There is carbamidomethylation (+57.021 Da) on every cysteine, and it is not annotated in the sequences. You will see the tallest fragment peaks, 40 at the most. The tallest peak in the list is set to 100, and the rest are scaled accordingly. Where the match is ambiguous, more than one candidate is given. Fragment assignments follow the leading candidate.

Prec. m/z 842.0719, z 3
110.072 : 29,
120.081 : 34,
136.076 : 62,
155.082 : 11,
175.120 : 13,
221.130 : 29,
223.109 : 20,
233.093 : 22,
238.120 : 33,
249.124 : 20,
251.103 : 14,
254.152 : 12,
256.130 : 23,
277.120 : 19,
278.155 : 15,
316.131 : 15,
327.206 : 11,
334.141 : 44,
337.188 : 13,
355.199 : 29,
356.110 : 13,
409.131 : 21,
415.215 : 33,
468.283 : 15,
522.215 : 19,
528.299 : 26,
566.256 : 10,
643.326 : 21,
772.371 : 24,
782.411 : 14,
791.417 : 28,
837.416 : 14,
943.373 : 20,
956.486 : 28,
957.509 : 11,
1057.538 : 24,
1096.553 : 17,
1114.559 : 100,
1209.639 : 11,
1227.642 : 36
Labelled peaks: 278.16 is y2 +MK, 415.22 is y3 +H, 528.30 is y4 +L, 643.33 is y5 +D, 772.37 is y6 +E, 956.49 is y8 +LA, 1057.54 is y9 +T, 1114.56 is y10 +G, 1227.64 is y11 +I, 791.42 is y15(2+), 251.10 is b2 +YS, 943.37 is b8, 1096.55 is y10-H2O, 1209.64 is y11-H2O, 782.41 is y15-H2O(2+), 233.09 is b2-H2O, 334.14 is b3-H2O, 223.11 is a2, 155.08 is int(PG), 221.13 is int(TF-CO), 238.12 is int(PGT-H2O), 249.12 is int(TF), 256.13 is int(PGT), 277.12 is int(FE), 355.20 is int(PGTV), 468.28 is int(PGTVI), 110.07 is immonium H, 120.08 is immonium F, 136.08 is immonium Y
Putative peptide: YSTFEEDAPGTVIGTLAEDLHMK
Estimated confidence: very high, 99%
PTMs: none | Formula: C111H170N26O39S | Precursor error: +3.9 ppm | Share of listed intensity explained: 84% | Precursor neutral mass: 2523.194 Da | Order not fixed by the main ion series: Y1-S2, T3-A8, P9-V12, L16-A17, M22-K23

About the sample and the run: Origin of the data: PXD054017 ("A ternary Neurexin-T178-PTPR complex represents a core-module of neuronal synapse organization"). Species in the dataset: Mus musculus and Rattus norvegicus. Protease: trypsin. The method of fragmentation was HCD.